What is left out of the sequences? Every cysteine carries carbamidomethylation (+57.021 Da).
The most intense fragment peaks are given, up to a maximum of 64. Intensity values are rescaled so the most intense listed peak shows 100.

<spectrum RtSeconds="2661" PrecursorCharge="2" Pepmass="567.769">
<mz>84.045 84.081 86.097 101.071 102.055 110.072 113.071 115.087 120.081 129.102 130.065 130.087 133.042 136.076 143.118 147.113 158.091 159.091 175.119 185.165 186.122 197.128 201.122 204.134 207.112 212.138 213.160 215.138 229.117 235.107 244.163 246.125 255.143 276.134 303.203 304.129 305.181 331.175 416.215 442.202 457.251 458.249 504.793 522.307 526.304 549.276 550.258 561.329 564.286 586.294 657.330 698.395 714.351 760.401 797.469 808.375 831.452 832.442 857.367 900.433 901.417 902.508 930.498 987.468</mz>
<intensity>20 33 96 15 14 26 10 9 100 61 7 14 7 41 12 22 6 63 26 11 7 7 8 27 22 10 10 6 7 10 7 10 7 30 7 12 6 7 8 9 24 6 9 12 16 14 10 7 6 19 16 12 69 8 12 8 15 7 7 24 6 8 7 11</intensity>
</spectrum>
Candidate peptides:
* FSWGAEGQRP - very high
PTMs: none
Monoisotopic mass: 1133.5254 Da
Intensity explained: 37%
Cleavages seen: 6 of 9
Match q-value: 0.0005
Interpreted peaks:
- 120.081: imm. F
- 714.351: y7
- 159.091: imm. W
- 457.251: y4
- 900.433: y8
- 207.112: a2
- 84.045: imm. E-H2O
- 586.294: y5
- 657.330: y6
- 101.071: imm. Q
- 102.055: imm. E
- 987.468: y9
- 235.107: b2
- 442.202: y8-NH3²⁺
- 255.143: y2-NH3

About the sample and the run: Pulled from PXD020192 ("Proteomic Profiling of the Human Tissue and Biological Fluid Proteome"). Origin (species): Homo sapiens. Digestion: trypsin. Tandem mass spectra were obtained on Q Exactive HF by means of HCD fragmentation.